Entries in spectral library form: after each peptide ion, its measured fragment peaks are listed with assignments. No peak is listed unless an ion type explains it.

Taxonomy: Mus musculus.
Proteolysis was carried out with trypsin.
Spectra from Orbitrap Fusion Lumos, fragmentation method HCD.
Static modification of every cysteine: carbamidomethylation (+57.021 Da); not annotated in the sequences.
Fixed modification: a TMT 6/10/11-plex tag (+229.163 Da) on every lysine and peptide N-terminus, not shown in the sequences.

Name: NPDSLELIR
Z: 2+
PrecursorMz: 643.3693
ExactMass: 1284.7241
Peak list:
> 158.092: 77 "y1-NH3+"
> 175.119: 521 "y1+"
> 201.123: 34 "internal SL"
> 230.170: 551 "cleaved tag"
> 243.134: 38 "internal LE"
> 271.176: 92 "y2-NH3+"
> 282.108: 33 "internal PDS-H2O"
> 288.203: 71 "y2+"
> 300.119: 81 "internal PDS"
> 316.218: 278 "a1+"
> 330.166: 65 "internal SLE"
> 344.213: 576 "b1+"
> 384.261: 51 "y3-NH3+"
> 401.287: 238 "y3+"
> 413.203: 41 "internal PDSL"
> 441.266: 50 "b2+"
> 443.250: 41 "internal SLEL"
> 530.329: 44 "y4+"
> 542.246: 120 "internal PDSLE"
> 556.293: 365 "b3+"
> 625.314: 88 "b4-H2O+"
> 634.363: 52 "prec-H2O++"
> 634.856: 130 "prec-NH3++"
> 655.330: 90 "internal PDSLEL"
> 712.435: 40 "y6-H2O+"
> 728.414: 106 "a5+"
> 730.446: 889 "y6+"
> 738.398: 43 "b5-H2O+"
> 756.409: 316 "b5+"
> 828.446: 84 "y7-NH3+"
> 845.473: 95 "y7+"
> 857.456: 111 "a6+"
> 868.424: 30 "b6-NH3+"
> 885.451: 1000 "b6+"
> 924.515: 39 "y8-H2O+"
> 925.499: 51 "y8-NH3+"
> 942.525: 923 "y8+"
> 970.538: 64 "a7+"
> 980.524: 31 "b7-H2O+"
> 998.534: 373 "b7+"
> 1111.610: 71 "b8+"
END
Confidence: 0.99

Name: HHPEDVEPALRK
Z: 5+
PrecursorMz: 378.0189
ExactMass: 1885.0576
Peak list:
> 141.102: 84 "internal PA-CO"
> 169.097: 106 "internal PA"
> 199.108: 139 "internal PE-CO"
> 227.103: 172 "internal PE"
> 230.170: 539 "cleaved tag"
> 235.119: 46 "internal HP"
> 252.648: 112 "b2++"
> 271.855: 30 "y5+++"
> 282.182: 24 "internal PAL"
> 301.175: 26 "b3++"
> 323.235: 67 "y3++"
> 324.119: 32 "internal PED-H2O"
> 339.235: 191 "a1+"
> 342.130: 658 "internal PED"
> 358.753: 243 "y4++"
> 365.696: 214 "b4++"
> 367.229: 852 "b1+"
> 376.276: 203 "y1+"
> 398.766: 106 "y5-NH3++"
> 407.280: 973 "y5++"
> 423.209: 765 "b5++"
> 438.283: 42 "internal PALR"
> 441.198: 24 "internal PEDV"
> 462.795: 166 "y6-H2O++"
> 472.743: 28 "b6++"
> 476.294: 328 "a2+"
> 479.189: 59 "internal HPED"
> 504.289: 1000 "b2+"
> 515.351: 119 "y2-NH3+"
> 628.434: 111 "y3-NH3+"
> 699.471: 147 "y4-NH3+"
> 845.410: 55 "b5+"
END
Confidence: 0.99

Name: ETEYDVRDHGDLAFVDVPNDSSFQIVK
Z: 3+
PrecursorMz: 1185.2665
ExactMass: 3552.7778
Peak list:
> 120.081: 59 "Imm-F"
> 212.103: 61 "internal PN"
> 230.170: 319 "cleaved tag"
> 327.130: 124 "internal PND"
> 331.218: 81 "a1+"
> 359.213: 155 "b1+"
> 371.204: 51 "internal DVR"
> 376.276: 512 "y1+"
> 414.162: 57 "internal PNDS"
> 475.344: 415 "y2+"
> 588.428: 279 "y3+"
> 589.303: 164 "b3+"
> 619.298: 106 "b8++"
> 687.828: 45 "b9++"
> 699.460: 70 "y4-NH3+"
> 716.487: 183 "y4+"
> 752.367: 68 "b4+"
> 765.340: 112 "b11-NH3++"
> 773.852: 635 "b11++"
> 821.883: 54 "b12-NH3++"
> 822.383: 73 "b12-NH3++ M+1"
> 830.395: 162 "b12++"
> 857.400: 71 "b13-NH3++"
> 863.555: 157 "y5+"
> 865.913: 272 "b13++"
> 867.393: 957 "b5+"
> 939.447: 273 "b14++"
> 950.586: 112 "y6+"
> 966.462: 62 "b6+"
> 988.982: 126 "b15++"
> 989.482: 171 "b15++ M+1"
> 1037.489: 69 "b16-H2O++"
> 1037.619: 283 "y7+"
> 1037.989: 225 "b16-NH3++"
> 1046.495: 1000 "b16++"
> 1096.029: 117 "b17++"
> 1096.529: 205 "b17++ M+1"
> 1152.646: 97 "y8+"
> 1220.560: 50 "b8-NH3+"
> 1237.589: 175 "b8+"
> 1266.690: 78 "y9+"
> 1346.720: 50 "y10-NH3+"
> 1363.741: 555 "y10+"
> 1462.809: 182 "y11+"
> 1546.695: 122 "b11+"
> 1577.839: 53 "y12+"
END
Confidence: 0.99